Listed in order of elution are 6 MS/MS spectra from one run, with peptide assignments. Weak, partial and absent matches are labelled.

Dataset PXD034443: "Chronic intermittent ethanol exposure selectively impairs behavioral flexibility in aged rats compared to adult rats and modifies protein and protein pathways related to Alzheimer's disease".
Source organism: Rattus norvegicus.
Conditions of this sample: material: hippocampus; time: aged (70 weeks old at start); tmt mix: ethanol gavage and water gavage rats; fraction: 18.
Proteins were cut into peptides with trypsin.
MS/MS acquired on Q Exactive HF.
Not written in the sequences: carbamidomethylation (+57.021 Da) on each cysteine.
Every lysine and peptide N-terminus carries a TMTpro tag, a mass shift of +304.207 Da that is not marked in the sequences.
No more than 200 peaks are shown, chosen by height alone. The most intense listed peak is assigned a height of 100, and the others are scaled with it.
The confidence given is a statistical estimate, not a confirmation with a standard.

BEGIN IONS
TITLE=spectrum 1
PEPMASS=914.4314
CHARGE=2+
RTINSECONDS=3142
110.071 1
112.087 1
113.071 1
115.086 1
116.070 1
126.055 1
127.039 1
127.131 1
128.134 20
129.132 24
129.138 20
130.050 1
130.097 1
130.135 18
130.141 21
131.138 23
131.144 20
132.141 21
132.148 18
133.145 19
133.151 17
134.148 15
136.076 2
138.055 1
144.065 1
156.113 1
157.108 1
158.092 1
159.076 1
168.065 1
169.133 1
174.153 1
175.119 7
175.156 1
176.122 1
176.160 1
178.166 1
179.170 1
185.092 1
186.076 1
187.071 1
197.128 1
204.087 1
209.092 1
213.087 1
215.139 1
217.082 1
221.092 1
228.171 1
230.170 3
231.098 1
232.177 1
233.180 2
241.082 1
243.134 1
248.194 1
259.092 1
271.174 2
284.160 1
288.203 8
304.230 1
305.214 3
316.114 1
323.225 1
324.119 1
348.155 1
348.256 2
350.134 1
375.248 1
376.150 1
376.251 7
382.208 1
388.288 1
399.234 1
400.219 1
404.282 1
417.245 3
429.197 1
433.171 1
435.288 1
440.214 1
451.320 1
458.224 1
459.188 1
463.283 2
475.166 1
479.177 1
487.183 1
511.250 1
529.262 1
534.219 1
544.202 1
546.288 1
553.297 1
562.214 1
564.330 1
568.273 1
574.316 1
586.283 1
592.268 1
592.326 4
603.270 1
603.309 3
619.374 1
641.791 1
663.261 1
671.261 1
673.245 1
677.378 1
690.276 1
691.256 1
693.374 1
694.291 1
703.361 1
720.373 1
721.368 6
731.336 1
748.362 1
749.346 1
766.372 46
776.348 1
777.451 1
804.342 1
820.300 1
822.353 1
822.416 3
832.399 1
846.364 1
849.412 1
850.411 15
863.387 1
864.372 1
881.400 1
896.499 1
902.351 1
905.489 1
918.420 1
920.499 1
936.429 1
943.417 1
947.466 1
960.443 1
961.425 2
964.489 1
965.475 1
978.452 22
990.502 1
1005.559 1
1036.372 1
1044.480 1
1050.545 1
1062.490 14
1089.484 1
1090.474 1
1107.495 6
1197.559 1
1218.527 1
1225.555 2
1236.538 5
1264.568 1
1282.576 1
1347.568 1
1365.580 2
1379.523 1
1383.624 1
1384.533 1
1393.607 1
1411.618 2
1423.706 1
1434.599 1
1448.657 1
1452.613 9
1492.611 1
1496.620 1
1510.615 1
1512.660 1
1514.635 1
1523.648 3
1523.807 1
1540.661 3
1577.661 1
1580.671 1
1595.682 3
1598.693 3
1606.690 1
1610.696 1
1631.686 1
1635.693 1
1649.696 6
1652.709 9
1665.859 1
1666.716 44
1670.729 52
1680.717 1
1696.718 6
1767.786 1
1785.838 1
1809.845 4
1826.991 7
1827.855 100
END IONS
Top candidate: ASEEEPDYGEELR (0.99)
PTMs: only the fixed ones
Calculated monoisotopic mass: 1826.8495 Da
Precursor error: -0.7 ppm
Share of listed intensity explained: 76%
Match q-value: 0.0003
Ion assignments:
m/z 175.119: y(1)+
m/z 288.203: y(2)+
m/z 417.245: y(3)+
m/z 546.288: y(4)+
m/z 603.309: y(5)+
m/z 766.372: y(6)+
m/z 881.400: y(7)+
m/z 978.452: y(8)+
m/z 1107.495: y(9)+
m/z 1236.538: y(10)+
m/z 1365.580: y(11)+
m/z 1452.613: y(12)+
m/z 376.251: b(1)+
m/z 463.283: b(2)+
m/z 592.326: b(3)+
m/z 721.368: b(4)+
m/z 850.411: b(5)+
m/z 947.466: b(6)+
m/z 1062.490: b(7)+
m/z 1225.555: b(8)+
m/z 1282.576: b(9)+
m/z 1411.618: b(10)+
m/z 1540.661: b(11)+
m/z 157.108: y(1)-H2O+
m/z 158.092: y(1)-NH3+
m/z 271.174: y(2)-NH3+
m/z 399.234: y(3)-H2O+
m/z 400.219: y(3)-NH3+
m/z 529.262: y(4)-NH3+
m/z 586.283: y(5)-NH3+
m/z 748.362: y(6)-H2O+
m/z 749.346: y(6)-NH3+
m/z 863.387: y(7)-H2O+
m/z 864.372: y(7)-NH3+
m/z 960.443: y(8)-H2O+
m/z 961.425: y(8)-NH3+
m/z 1089.484: y(9)-H2O+
m/z 1090.474: y(9)-NH3+
m/z 1218.527: y(10)-H2O+
m/z 1347.568: y(11)-H2O+
m/z 1434.599: y(12)-H2O+
m/z 574.316: b(3)-H2O+
m/z 703.361: b(4)-H2O+
m/z 832.399: b(5)-H2O+
m/z 1044.480: b(7)-H2O+
m/z 1264.568: b(9)-H2O+
m/z 1393.607: b(10)-H2O+
m/z 348.256: a(1)+
m/z 435.288: a(2)+
m/z 564.330: a(3)+
m/z 693.374: a(4)+
m/z 822.416: a(5)+
m/z 1197.559: a(8)+
m/z 1383.624: a(10)+
m/z 1512.660: a(11)+
m/z 1827.855: p+
m/z 159.076: internal-GE-CO
m/z 185.092: internal-PD-CO
m/z 187.071: internal-GE
m/z 213.087: internal-PD
m/z 215.139: internal-EL-CO
m/z 217.082: internal-SE
m/z 221.092: internal-YG
m/z 231.098: internal-EE-CO
m/z 241.082: internal-EE-H2O
m/z 243.134: internal-EL
m/z 259.092: internal-EE
m/z 316.114: internal-GEE
m/z 350.134: internal-YGE
m/z 376.150: internal-PDY
m/z 429.197: internal-GEEL
m/z 433.171: internal-PDYG
m/z 475.166: internal-SEEE
m/z 479.177: internal-YGEE
m/z 562.214: internal-PDYGE
m/z 691.256: internal-PDYGEE
m/z 112.087: imm R-NH3
m/z 136.076: imm Y
m/z 305.214: intact tag
m/z 127.131: tag reporter
m/z 128.134: tag reporter
m/z 129.132: tag reporter
m/z 129.138: tag reporter
m/z 130.135: tag reporter
m/z 130.141: tag reporter
m/z 131.138: tag reporter
m/z 131.144: tag reporter
m/z 132.141: tag reporter
m/z 132.148: tag reporter
m/z 133.145: tag reporter
m/z 133.151: tag reporter
m/z 134.148: tag reporter
m/z 176.122: y(1)+ 13C

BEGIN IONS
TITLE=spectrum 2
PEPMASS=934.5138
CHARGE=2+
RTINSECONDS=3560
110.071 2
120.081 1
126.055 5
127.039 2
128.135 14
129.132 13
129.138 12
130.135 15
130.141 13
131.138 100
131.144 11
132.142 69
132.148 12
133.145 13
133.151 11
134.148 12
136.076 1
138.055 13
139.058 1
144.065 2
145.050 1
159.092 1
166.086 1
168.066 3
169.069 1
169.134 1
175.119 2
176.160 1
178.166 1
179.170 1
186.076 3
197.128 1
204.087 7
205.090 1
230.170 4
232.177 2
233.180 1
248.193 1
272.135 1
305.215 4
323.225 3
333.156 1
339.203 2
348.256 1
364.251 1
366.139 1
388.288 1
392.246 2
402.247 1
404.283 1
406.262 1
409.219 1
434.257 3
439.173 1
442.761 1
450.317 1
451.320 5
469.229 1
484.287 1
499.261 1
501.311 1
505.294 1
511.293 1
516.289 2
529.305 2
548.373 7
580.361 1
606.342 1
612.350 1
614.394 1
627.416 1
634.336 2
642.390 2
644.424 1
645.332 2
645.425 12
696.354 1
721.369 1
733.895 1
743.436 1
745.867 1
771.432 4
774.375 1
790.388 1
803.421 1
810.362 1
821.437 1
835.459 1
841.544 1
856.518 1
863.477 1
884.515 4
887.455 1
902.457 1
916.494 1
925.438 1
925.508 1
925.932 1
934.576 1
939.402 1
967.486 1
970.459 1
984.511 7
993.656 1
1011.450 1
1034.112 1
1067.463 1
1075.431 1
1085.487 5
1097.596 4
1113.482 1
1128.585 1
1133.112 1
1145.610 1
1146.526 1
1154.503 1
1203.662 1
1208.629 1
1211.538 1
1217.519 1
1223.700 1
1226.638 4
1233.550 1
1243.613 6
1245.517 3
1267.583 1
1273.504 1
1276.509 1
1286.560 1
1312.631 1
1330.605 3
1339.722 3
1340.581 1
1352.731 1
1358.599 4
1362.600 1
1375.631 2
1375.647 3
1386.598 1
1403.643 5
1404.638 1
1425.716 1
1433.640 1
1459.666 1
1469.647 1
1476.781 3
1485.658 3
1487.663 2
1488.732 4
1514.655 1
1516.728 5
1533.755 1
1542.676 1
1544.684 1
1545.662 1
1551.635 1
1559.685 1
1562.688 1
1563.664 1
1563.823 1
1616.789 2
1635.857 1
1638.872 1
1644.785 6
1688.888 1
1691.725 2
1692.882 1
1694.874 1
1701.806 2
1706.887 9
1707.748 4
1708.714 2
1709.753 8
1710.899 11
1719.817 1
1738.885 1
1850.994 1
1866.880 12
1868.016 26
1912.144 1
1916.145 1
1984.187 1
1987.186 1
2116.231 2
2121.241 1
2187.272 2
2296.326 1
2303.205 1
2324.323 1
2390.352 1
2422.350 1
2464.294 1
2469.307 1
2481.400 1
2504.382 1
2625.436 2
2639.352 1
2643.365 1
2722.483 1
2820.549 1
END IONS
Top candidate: SHLELPLEENLNR (0.99)
PTMs: only the fixed ones
Calculated monoisotopic mass: 1867.0124 Da
Precursor error: +0.3 ppm
Share of listed intensity explained: 60%
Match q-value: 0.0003
Ion assignments:
m/z 175.119: y(1)+
m/z 402.247: y(3)+
m/z 516.289: y(4)+
m/z 645.332: y(5)+
m/z 774.375: y(6)+
m/z 887.455: y(7)+
m/z 984.511: y(8)+
m/z 1097.596: y(9)+
m/z 1226.638: y(10)+
m/z 1339.722: y(11)+
m/z 1476.781: y(12)+
m/z 392.246: b(1)+
m/z 529.305: b(2)+
m/z 642.390: b(3)+
m/z 771.432: b(4)+
m/z 884.515: b(5)+
m/z 1223.700: b(8)+
m/z 612.350: b(8)++
m/z 1352.731: b(9)+
m/z 733.895: b(10)++
m/z 272.135: y(2)-NH3+
m/z 499.261: y(4)-NH3+
m/z 967.486: y(8)-NH3+
m/z 1208.629: y(10)-H2O+
m/z 511.293: b(2)-H2O+
m/z 364.251: a(1)+
m/z 501.311: a(2)+
m/z 614.394: a(3)+
m/z 743.436: a(4)+
m/z 856.518: a(5)+
m/z 925.508: p-H2O++
m/z 1868.016: p+
m/z 110.071: imm H
m/z 305.215: intact tag
m/z 128.135: tag reporter
m/z 129.132: tag reporter
m/z 129.138: tag reporter
m/z 130.135: tag reporter
m/z 130.141: tag reporter
m/z 131.138: tag reporter
m/z 131.144: tag reporter
m/z 132.142: tag reporter
m/z 132.148: tag reporter
m/z 133.145: tag reporter
m/z 133.151: tag reporter
m/z 134.148: tag reporter

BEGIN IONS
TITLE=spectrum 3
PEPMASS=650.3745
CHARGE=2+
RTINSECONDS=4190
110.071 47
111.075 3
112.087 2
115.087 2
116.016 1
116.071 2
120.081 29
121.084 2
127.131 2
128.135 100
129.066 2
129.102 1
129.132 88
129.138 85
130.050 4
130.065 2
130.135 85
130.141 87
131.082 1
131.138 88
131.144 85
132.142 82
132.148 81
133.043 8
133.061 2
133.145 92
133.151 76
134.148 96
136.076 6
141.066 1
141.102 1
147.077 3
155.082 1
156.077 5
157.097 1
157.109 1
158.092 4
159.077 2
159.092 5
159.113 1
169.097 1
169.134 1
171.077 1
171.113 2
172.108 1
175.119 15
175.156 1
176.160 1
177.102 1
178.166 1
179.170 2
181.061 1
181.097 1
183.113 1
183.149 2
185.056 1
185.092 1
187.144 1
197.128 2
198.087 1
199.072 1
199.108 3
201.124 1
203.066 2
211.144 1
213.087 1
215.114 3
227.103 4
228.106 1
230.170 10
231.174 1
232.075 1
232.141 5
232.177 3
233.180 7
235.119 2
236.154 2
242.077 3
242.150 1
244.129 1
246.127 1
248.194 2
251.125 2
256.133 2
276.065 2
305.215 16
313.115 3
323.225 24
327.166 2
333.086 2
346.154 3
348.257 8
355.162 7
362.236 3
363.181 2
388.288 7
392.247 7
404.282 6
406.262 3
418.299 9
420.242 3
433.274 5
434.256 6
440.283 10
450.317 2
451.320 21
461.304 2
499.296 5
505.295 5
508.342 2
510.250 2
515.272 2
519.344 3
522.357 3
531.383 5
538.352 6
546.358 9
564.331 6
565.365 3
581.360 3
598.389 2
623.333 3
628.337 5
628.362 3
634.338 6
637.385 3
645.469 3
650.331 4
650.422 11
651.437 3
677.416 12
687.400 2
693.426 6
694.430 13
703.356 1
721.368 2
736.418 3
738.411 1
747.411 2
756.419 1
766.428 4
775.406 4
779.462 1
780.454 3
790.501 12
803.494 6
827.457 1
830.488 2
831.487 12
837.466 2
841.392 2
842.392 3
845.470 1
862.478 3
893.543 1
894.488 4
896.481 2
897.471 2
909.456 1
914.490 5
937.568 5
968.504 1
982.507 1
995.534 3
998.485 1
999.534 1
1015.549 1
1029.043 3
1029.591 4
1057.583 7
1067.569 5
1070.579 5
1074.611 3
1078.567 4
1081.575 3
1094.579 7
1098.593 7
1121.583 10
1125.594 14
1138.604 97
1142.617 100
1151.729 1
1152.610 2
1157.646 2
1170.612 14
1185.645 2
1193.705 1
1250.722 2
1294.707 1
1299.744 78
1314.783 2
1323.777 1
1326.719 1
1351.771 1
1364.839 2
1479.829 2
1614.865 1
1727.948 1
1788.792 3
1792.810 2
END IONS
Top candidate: TGTILFMGR (0.90)
PTMs: only the fixed ones
Calculated monoisotopic mass: 1298.7341 Da
Precursor error: +0.2 ppm
Share of listed intensity explained: 61%
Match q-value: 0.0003
Ion assignments:
m/z 175.119: y(1)+
m/z 232.141: y(2)+
m/z 363.181: y(3)+
m/z 510.250: y(4)+
m/z 623.333: y(5)+
m/z 736.418: y(6)+
m/z 837.466: y(7)+
m/z 894.488: y(8)+
m/z 406.262: b(1)+
m/z 564.331: b(3)+
m/z 677.416: b(4)+
m/z 790.501: b(5)+
m/z 937.568: b(6)+
m/z 157.109: y(1)-H2O+
m/z 158.092: y(1)-NH3+
m/z 215.114: y(2)-NH3+
m/z 346.154: y(3)-NH3+
m/z 1299.744: p+
m/z 112.087: imm R-NH3
m/z 120.081: imm F
m/z 305.215: intact tag
m/z 127.131: tag reporter
m/z 128.135: tag reporter
m/z 129.132: tag reporter
m/z 129.138: tag reporter
m/z 130.135: tag reporter
m/z 130.141: tag reporter
m/z 131.138: tag reporter
m/z 131.144: tag reporter
m/z 132.142: tag reporter
m/z 132.148: tag reporter
m/z 133.145: tag reporter
m/z 133.151: tag reporter
m/z 134.148: tag reporter
m/z 121.084: imm F 13C

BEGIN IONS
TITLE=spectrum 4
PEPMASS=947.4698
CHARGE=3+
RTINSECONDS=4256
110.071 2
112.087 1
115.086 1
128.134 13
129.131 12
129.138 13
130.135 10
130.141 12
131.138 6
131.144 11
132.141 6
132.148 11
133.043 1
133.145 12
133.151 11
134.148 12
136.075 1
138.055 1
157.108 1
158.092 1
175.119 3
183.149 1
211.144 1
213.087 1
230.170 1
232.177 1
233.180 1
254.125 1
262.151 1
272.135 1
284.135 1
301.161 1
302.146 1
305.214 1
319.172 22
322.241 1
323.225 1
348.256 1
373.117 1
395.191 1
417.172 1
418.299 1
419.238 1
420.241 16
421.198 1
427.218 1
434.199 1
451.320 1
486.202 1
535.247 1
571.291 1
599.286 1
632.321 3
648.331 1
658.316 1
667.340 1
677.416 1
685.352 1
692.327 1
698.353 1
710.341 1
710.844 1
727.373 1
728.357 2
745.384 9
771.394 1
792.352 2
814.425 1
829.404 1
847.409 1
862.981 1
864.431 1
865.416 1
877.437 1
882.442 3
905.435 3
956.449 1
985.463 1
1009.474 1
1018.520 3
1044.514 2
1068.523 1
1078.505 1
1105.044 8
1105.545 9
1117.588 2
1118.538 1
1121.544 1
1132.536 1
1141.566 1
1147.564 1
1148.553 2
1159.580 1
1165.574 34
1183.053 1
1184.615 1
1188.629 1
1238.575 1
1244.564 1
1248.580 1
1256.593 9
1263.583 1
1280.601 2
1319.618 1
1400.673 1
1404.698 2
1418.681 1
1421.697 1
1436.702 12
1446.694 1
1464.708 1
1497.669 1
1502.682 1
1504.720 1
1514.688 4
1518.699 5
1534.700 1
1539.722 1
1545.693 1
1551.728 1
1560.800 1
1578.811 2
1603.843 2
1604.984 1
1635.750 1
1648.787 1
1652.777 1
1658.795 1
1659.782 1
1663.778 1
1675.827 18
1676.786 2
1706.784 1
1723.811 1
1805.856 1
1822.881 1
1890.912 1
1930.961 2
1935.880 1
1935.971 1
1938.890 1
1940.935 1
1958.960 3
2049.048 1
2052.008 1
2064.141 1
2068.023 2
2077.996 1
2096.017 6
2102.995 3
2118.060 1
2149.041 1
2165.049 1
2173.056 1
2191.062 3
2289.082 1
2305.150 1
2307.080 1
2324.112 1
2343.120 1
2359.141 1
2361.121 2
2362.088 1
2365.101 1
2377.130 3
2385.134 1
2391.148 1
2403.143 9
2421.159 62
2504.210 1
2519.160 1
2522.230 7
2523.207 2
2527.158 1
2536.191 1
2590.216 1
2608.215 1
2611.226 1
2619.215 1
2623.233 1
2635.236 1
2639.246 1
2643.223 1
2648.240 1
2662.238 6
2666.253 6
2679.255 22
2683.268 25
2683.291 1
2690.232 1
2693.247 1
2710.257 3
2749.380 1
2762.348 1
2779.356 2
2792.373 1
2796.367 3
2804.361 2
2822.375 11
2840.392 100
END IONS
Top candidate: DPDCLLVATDRDPWHPLTDGSR (0.99)
PTMs: only the fixed ones
Calculated monoisotopic mass: 2839.3884 Da
Precursor error: -0.3 ppm
Share of listed intensity explained: 76%
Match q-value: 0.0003
Ion assignments:
m/z 175.119: y(1)+
m/z 262.151: y(2)+
m/z 319.172: y(3)+
m/z 434.199: y(4)+
m/z 535.247: y(5)+
m/z 648.331: y(6)+
m/z 745.384: y(7)+
m/z 882.442: y(8)+
m/z 1068.523: y(9)+
m/z 1165.574: y(10)+
m/z 1280.601: y(11)+
m/z 1436.702: y(12)+
m/z 1551.728: y(13)+
m/z 1652.777: y(14)+
m/z 1723.811: y(15)+
m/z 1822.881: y(16)+
m/z 1935.971: y(17)+
m/z 2049.048: y(18)+
m/z 1105.044: y(19)++
m/z 2324.112: y(20)+
m/z 2421.159: y(21)+
m/z 420.241: b(1)+
m/z 632.321: b(3)+
m/z 792.352: b(4)+
m/z 905.435: b(5)+
m/z 1018.520: b(6)+
m/z 1117.588: b(7)+
m/z 1188.629: b(8)+
m/z 1404.698: b(10)+
m/z 1560.800: b(11)+
m/z 1675.827: b(12)+
m/z 1958.960: b(14)+
m/z 2096.017: b(15)+
m/z 2522.230: b(19)+
m/z 157.108: y(1)-H2O+
m/z 158.092: y(1)-NH3+
m/z 301.161: y(3)-H2O+
m/z 302.146: y(3)-NH3+
m/z 417.172: y(4)-NH3+
m/z 727.373: y(7)-H2O+
m/z 728.357: y(7)-NH3+
m/z 864.431: y(8)-H2O+
m/z 865.416: y(8)-NH3+
m/z 1147.564: y(10)-H2O+
m/z 1148.553: y(10)-NH3+
m/z 1263.583: y(11)-NH3+
m/z 1418.681: y(12)-H2O+
m/z 710.341: y(12)-NH3++
m/z 1534.700: y(13)-NH3+
m/z 1635.750: y(14)-NH3+
m/z 1706.784: y(15)-NH3+
m/z 1805.856: y(16)-NH3+
m/z 2191.062: y(19)-H2O+
m/z 2307.080: y(20)-NH3+
m/z 2403.143: y(21)-H2O+
m/z 1658.795: b(12)-NH3+
m/z 829.404: b(12)-H2O++
m/z 1940.935: b(14)-H2O+
m/z 2077.996: b(15)-H2O+
m/z 2504.210: b(19)-H2O+
m/z 877.437: a(5)+
m/z 1930.961: a(14)+
m/z 2068.023: a(15)+
m/z 2840.392: p+
m/z 183.149: internal-PL-CO
m/z 211.144: internal-PL
m/z 213.087: internal-PD
m/z 272.135: internal-DR
m/z 373.117: internal-PDC
m/z 421.198: internal-PWH
m/z 427.218: internal-PLTD
m/z 486.202: internal-PDCL
m/z 599.286: internal-PDCLL
m/z 698.353: internal-PDCLLV
m/z 110.071: imm H
m/z 112.087: imm R-NH3
m/z 133.043: imm C(cam)
m/z 305.214: intact tag
m/z 128.134: tag reporter
m/z 129.131: tag reporter
m/z 129.138: tag reporter
m/z 130.135: tag reporter
m/z 130.141: tag reporter
m/z 131.138: tag reporter
m/z 131.144: tag reporter
m/z 132.141: tag reporter
m/z 132.148: tag reporter
m/z 133.145: tag reporter
m/z 133.151: tag reporter
m/z 134.148: tag reporter
m/z 710.844: y(12)-NH3++ 13C
m/z 1105.545: y(19)++ 13C

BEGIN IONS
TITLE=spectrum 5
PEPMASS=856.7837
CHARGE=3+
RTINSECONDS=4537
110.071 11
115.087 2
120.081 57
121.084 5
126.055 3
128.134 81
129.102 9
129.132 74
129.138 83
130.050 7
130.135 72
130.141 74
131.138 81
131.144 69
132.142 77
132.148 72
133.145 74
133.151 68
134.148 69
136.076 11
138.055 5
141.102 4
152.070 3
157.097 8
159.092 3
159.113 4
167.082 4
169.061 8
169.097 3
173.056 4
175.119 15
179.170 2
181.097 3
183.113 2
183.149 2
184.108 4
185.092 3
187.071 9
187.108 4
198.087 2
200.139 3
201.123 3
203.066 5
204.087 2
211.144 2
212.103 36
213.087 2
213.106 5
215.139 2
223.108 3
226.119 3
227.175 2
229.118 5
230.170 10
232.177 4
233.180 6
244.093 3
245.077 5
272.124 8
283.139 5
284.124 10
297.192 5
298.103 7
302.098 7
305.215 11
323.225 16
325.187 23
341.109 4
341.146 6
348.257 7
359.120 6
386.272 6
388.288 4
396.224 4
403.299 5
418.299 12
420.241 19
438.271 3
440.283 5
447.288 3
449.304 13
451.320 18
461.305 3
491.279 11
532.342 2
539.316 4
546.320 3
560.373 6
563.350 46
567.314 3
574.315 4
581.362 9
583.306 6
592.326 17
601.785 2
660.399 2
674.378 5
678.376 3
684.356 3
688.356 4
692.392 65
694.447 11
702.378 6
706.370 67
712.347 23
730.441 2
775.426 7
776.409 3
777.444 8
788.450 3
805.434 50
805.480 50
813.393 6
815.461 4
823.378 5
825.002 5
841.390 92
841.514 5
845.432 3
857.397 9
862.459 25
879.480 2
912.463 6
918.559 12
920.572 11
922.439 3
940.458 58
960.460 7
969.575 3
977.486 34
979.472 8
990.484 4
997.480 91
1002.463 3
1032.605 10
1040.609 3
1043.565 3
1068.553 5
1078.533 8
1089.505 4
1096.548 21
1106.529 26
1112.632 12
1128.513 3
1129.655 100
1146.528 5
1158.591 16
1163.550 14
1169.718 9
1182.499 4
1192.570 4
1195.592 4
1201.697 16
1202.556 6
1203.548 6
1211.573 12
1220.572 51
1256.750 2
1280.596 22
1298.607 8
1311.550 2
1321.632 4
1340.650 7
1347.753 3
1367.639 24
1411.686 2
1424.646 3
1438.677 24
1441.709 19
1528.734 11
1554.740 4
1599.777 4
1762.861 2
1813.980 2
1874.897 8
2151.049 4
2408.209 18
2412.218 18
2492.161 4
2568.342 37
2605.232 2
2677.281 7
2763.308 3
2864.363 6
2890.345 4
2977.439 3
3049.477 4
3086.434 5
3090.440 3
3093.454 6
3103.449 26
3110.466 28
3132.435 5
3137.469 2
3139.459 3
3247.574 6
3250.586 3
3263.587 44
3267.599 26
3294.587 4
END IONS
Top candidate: no confident match

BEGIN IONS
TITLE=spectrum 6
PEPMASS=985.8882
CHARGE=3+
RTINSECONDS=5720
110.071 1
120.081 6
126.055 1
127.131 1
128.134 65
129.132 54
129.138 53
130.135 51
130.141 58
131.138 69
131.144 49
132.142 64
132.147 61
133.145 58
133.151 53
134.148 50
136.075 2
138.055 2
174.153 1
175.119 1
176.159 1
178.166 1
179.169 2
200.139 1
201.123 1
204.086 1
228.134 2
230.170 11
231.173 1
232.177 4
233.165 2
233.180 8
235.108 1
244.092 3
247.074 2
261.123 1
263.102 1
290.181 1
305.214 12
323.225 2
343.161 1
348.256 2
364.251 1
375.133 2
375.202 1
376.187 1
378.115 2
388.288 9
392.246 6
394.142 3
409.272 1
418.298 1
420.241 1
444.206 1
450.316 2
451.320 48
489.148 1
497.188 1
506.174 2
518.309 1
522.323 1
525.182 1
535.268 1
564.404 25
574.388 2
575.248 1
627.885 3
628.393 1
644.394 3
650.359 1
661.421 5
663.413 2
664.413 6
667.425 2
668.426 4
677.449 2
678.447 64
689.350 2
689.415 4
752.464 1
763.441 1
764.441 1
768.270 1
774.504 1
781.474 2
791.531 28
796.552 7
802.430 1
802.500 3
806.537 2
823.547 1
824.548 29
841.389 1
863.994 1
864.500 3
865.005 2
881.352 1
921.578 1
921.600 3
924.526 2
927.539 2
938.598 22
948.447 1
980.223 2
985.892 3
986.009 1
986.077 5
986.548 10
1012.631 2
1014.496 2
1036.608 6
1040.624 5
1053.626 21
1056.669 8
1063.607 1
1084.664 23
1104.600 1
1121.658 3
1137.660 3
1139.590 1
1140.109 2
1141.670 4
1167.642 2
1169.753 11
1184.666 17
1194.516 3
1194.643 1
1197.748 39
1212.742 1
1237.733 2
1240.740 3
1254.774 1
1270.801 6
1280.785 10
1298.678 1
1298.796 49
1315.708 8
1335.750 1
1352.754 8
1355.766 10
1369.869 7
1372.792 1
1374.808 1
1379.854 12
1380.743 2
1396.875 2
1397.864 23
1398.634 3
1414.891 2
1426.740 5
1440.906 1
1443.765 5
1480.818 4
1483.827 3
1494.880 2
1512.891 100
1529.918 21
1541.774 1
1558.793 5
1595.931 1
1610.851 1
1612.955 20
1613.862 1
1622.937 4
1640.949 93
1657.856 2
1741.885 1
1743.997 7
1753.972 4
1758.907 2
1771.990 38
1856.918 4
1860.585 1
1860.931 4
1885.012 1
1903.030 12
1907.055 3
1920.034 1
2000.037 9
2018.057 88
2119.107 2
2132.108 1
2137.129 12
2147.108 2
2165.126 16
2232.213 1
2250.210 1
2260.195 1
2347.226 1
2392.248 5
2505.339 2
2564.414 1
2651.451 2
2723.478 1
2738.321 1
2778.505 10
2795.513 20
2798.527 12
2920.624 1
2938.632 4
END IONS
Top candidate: SKPYLTVDQMMDFINLK (0.99)
PTMs: only the fixed ones
Calculated monoisotopic mass: 2954.6431 Da
Precursor error: -0.1 ppm
Share of listed intensity explained: 85%
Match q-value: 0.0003
Ion assignments:
m/z 451.320: y(1)+
m/z 564.404: y(2)+
m/z 678.447: y(3)+
m/z 791.531: y(4)+
m/z 938.598: y(5)+
m/z 1053.626: y(6)+
m/z 1184.666: y(7)+
m/z 1315.708: y(8)+
m/z 1443.765: y(9)+
m/z 1558.793: y(10)+
m/z 1657.856: y(11)+
m/z 1758.907: y(12)+
m/z 2132.108: y(15)+
m/z 2564.414: y(16)+
m/z 392.246: b(1)+
m/z 824.548: b(2)+
m/z 921.600: b(3)+
m/z 1084.664: b(4)+
m/z 1197.748: b(5)+
m/z 1298.796: b(6)+
m/z 1397.864: b(7)+
m/z 1512.891: b(8)+
m/z 1640.949: b(9)+
m/z 1771.990: b(10)+
m/z 1903.030: b(11)+
m/z 2018.057: b(12)+
m/z 2165.126: b(13)+
m/z 2392.248: b(15)+
m/z 2505.339: b(16)+
m/z 661.421: y(3)-NH3+
m/z 774.504: y(4)-NH3+
m/z 921.578: y(5)-NH3+
m/z 1036.608: y(6)-NH3+
m/z 518.309: y(6)-H2O++
m/z 1167.642: y(7)-NH3+
m/z 1298.678: y(8)-NH3+
m/z 1426.740: y(9)-NH3+
m/z 1541.774: y(10)-NH3+
m/z 1741.885: y(12)-NH3+
m/z 806.537: b(2)-H2O+
m/z 1280.785: b(6)-H2O+
m/z 1379.854: b(7)-H2O+
m/z 1494.880: b(8)-H2O+
m/z 1622.937: b(9)-H2O+
m/z 1753.972: b(10)-H2O+
m/z 1885.012: b(11)-H2O+
m/z 2000.037: b(12)-H2O+
m/z 2147.108: b(13)-H2O+
m/z 2260.195: b(14)-H2O+
m/z 364.251: a(1)+
m/z 796.552: a(2)+
m/z 1056.669: a(4)+
m/z 1169.753: a(5)+
m/z 1270.801: a(6)+
m/z 1369.869: a(7)+
m/z 1612.955: a(9)+
m/z 1743.997: a(10)+
m/z 2137.129: a(13)+
m/z 985.892: p+++
m/z 200.139: internal-IN-CO
m/z 201.123: internal-TV
m/z 228.134: internal-IN
m/z 235.108: internal-DF-CO
m/z 244.092: internal-DQ
m/z 247.074: internal-MD
m/z 261.123: internal-PY
m/z 263.102: internal-DF
m/z 343.161: internal-VDQ
m/z 375.133: internal-DQM
m/z 375.202: internal-FIN
m/z 376.187: internal-DFI
m/z 378.115: internal-MMD
m/z 394.142: internal-MDF
m/z 444.206: internal-TVDQ
m/z 506.174: internal-DQMM
m/z 525.182: internal-MMDF
m/z 689.350: internal-PYLTVD
m/z 120.081: imm F
m/z 136.075: imm Y
m/z 305.214: intact tag
m/z 127.131: tag reporter
m/z 128.134: tag reporter
m/z 129.132: tag reporter
m/z 129.138: tag reporter
m/z 130.135: tag reporter
m/z 130.141: tag reporter
m/z 131.138: tag reporter
m/z 131.144: tag reporter
m/z 132.142: tag reporter
m/z 132.147: tag reporter
m/z 133.145: tag reporter
m/z 133.151: tag reporter
m/z 134.148: tag reporter